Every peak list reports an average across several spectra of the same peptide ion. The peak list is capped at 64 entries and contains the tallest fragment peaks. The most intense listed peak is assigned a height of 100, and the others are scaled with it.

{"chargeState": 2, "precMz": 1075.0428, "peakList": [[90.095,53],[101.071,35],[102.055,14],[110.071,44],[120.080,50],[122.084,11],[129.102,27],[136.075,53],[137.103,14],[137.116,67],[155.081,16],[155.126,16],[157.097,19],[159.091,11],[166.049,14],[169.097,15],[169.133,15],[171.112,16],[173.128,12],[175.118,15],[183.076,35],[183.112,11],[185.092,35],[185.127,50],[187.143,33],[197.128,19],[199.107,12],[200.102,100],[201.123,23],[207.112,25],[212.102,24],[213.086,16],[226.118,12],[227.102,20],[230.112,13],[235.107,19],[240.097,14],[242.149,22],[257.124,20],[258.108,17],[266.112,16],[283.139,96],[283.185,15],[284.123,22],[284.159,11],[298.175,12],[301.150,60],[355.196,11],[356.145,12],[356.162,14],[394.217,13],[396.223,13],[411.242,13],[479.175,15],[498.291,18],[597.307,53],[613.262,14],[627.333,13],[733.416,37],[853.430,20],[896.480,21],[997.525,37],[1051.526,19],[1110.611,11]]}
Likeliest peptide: AQTISFEDFITYK[Label:13C(6)15N(2)]GEQGAK[Label:13C(6)15N(2)] 99%
Molecular formula: C84[13C]12H145N19[15N]4O32
Intensity explained: 60%
Bonds covered: 10 of 18
Interpreted peaks:
200.102 b2
283.139 b3-H2O
137.116 y1-H2O
301.150 b3
136.075 imm Y
597.307 y6
120.080 imm F
997.525 y9
733.416 y7
101.071 imm Q
183.076 b2-NH3
207.112 SF-CO internal
212.102 QT-H2O internal
201.123 IS internal
284.123 b3-NH3
896.480 y8
257.124 QGA internal
235.107 SF internal
258.108 EQ internal
155.126 y1
283.185 y3
479.175 SFED internal
102.055 imm E
240.097 EQ-H2O internal
411.242 y4
394.217 y4-NH3
230.112 QT internal
396.223 b4-H2O
173.128 IS-CO internal
1110.611 y10
183.112 IS-H2O internal

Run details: Sample: Escherichia coli. Fragmentation method: HCD.